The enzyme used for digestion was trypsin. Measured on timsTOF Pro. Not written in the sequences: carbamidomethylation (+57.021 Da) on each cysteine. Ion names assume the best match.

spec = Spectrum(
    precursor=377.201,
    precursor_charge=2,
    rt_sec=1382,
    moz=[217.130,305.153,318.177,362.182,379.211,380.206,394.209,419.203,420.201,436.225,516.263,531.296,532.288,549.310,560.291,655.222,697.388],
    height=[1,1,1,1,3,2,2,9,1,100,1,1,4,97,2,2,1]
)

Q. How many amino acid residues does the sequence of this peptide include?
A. It contains 7 residues.

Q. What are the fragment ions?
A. b3+ 318.177, y3-NH3+ 362.182, y3+ 379.211, y4-NH3+ 419.203, y4+ 436.225, y5-NH3+ 532.288, y5+ 549.310

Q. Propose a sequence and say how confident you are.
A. GFIGGFR - 98%

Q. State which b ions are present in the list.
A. b3.